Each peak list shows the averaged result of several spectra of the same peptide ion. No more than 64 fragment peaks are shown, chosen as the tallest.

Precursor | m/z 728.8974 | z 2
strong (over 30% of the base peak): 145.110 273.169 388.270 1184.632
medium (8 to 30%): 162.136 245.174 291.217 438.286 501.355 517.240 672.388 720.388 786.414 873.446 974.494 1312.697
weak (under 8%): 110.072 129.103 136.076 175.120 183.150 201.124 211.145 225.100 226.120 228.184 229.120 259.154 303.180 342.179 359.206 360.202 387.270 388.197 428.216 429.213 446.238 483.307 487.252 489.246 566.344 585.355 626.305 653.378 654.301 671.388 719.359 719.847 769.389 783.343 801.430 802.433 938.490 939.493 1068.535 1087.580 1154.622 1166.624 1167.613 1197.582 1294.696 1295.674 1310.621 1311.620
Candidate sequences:
#1 [iTRAQ4plex]-QPLTSPGSVSPSR (0.99)
Molecular formula: C59[13C]3H105N18[15N]O21; Explained intensity: 49%
Peak assignments: 145.110 = intact tag, 175.120 = y1+, 183.150 = internal-PL-CO, 211.145 = internal-PL, 245.174 = a1+, 273.169 = b1+, 342.179 = y3-NH3+, 359.206 = y3+, 428.216 = internal-PGSVS, 429.213 = y4-NH3+, 446.238 = y4+, 483.307 = b3+, 566.344 = b4-H2O+, 653.378 = b5-H2O+, 671.388 = b5+, 720.388 = precursor-NH3++, 769.389 = y8-NH3+, 786.414 = y8+, 873.446 = y9+, 974.494 = y10+, 1087.580 = y11+, 1166.624 = y12-H2O+, 1167.613 = y12-NH3+, 1184.632 = y12+

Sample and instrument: Sample organism: Plasmodium falciparum. Fragmentation = HCD.